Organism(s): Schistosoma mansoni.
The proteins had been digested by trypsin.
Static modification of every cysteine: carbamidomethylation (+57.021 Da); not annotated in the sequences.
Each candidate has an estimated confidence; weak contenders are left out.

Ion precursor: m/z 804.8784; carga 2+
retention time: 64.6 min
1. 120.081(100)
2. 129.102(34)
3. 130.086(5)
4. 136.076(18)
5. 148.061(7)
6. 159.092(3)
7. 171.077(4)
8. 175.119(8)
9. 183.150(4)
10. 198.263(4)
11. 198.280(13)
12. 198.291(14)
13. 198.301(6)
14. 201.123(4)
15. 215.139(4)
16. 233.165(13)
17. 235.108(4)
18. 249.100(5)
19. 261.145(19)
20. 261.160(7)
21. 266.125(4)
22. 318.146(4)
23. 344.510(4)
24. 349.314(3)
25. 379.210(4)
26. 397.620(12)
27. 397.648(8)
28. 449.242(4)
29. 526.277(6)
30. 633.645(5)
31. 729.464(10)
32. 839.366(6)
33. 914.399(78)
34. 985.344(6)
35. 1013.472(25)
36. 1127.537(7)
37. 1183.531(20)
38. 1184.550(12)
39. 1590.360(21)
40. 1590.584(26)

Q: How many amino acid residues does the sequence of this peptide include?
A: 14 residues long.

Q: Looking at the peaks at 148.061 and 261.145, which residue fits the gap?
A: The gap comes to 113.084. The residue that fits is leucine or isoleucine (L/I), residue mass 113.084.

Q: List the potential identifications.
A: HQLFTDDGVTSFIE (confident, 99%)

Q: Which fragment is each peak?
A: 120.081 imm F | 148.061 y1 | 201.123 internal VT | 233.165 internal LF-CO | 235.108 internal SF | 249.100 b2-NH3 | 261.145 y2 | 261.160 internal LF | 266.125 b2 | 379.210 b3 | 449.242 internal TSFI | 526.277 b4 | 839.366 b7-H2O | 914.399 b8 | 1013.472 b9 | 1183.531 b11-H2O

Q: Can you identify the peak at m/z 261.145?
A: Peak m/z 261.145 -> y2: the last 2 residues (IE), charge 1+.

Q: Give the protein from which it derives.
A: IMD domain-containing protein (A0A5K4ECM2), residues 1160 to 1173; it is shared, with other genes numbering 1.

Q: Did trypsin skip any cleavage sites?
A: No site was missed.

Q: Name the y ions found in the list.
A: y1 and y2.